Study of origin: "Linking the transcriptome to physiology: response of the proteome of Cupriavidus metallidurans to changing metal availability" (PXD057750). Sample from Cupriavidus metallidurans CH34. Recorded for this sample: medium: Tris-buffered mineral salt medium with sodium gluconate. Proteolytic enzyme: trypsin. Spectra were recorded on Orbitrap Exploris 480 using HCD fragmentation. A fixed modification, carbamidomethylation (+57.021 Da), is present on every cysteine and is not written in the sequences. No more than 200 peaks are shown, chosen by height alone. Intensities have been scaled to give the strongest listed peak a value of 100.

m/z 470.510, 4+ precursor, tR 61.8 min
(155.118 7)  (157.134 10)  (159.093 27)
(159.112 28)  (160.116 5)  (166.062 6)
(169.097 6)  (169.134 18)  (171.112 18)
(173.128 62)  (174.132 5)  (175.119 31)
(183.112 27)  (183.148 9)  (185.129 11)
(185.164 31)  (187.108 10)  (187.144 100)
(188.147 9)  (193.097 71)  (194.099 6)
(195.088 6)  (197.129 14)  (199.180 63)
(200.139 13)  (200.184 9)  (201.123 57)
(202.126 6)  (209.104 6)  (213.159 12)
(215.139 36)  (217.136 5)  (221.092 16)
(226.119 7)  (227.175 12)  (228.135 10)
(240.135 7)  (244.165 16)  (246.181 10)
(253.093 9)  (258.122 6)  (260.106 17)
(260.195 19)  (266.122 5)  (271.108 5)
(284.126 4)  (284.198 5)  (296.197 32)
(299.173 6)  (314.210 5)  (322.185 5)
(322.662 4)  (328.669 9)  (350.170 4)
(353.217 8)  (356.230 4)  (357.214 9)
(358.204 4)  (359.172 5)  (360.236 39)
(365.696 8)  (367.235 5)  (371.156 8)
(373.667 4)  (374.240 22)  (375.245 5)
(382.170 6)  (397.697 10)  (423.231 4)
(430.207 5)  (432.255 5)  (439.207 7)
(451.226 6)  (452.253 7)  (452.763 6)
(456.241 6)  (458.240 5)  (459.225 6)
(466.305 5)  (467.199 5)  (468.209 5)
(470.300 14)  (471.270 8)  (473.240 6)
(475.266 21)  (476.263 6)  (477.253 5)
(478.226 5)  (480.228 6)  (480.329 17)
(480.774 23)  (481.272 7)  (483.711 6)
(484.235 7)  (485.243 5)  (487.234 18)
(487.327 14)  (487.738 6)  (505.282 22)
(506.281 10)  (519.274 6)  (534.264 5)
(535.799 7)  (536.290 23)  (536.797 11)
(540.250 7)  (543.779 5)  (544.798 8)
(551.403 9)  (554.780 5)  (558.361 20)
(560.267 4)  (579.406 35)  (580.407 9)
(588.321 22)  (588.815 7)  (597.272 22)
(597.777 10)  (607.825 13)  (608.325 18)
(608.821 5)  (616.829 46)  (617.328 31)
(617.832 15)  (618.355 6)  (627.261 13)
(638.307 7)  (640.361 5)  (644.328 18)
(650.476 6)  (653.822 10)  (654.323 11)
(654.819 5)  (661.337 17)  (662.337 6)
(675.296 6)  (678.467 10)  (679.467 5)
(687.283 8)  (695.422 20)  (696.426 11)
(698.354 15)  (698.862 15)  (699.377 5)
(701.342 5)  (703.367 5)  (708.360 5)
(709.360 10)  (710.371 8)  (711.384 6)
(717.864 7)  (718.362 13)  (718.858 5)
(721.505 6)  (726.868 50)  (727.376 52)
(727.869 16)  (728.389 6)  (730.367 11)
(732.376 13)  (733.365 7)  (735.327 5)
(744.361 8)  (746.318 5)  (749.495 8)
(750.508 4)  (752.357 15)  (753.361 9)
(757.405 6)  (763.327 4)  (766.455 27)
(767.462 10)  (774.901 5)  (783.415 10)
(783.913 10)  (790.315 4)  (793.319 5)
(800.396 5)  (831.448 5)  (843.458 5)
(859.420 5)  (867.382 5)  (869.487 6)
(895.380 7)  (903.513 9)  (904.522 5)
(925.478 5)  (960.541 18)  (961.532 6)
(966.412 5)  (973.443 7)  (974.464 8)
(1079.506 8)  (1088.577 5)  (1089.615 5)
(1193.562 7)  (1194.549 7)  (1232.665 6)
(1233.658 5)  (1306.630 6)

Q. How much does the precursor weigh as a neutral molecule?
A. 1878.011 Da, the result of (m/z minus 1.00728) times 4.

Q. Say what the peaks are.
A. 260.195 = y2, 374.240 = y3, 487.327 = y4, 244.165 = y4²⁺, 558.361 = y5, 695.422 = y6, 766.455 = y7, 903.513 = y8, 452.253 = y8²⁺, 960.541 = y9, 480.774 = y9²⁺, 1088.577 = y10, 544.798 = y10²⁺, 588.321 = y11²⁺, 1232.665 = y12, 616.829 = y12²⁺, 698.354 = y13²⁺, 726.868 = y14²⁺, 783.415 = y15²⁺, 201.123 = b2, 314.210 = b3, 661.337 = b13²⁺, 356.230 = y3-H2O, 357.214 = y3-NH3, 536.290 = y10-NH3²⁺, 607.825 = y12-H2O²⁺, 608.325 = y12-NH3²⁺, 717.864 = y14-H2O²⁺, 718.362 = y14-NH3²⁺, 774.901 = y15-NH3²⁺, 831.448 = y16-NH3²⁺, 183.112 = b2-H2O, 296.197 = b3-H2O, 466.305 = b5-H2O, 173.128 = a2, 266.122 = internal-GHA, 284.198 = internal-IIG, 299.173 = internal-ALN, 322.185 = internal-HAL, 174.132 = a2 iso1, 202.126 = b2 iso1, 375.245 = y3 iso1, 481.272 = y9²⁺ iso1, 536.797 = y10-NH3²⁺ iso1, 608.821 = y12-NH3²⁺ iso1, 617.328 = y12²⁺ iso1, 617.832 = y12²⁺ iso2, 696.426 = y6 iso1, 698.862 = y13²⁺ iso1, 718.858 = y14-NH3²⁺ iso1, 727.376 = y14²⁺ iso1, 767.462 = y7 iso1, 783.913 = y15²⁺ iso1, 904.522 = y8 iso1, 1233.658 = y12 iso1

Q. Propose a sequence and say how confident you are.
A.
#1 VTIIGYGSQGHAHALNLK	confident

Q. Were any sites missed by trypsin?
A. No missed sites.

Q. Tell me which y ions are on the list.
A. y2, y3, y4, y5, y6, y7, y8, y9, y10, y11, y12, y13, y14 and y15.

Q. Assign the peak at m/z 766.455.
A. Peak m/z 766.455 -> y7: the last 7 residues (AHALNLK), charge 1+.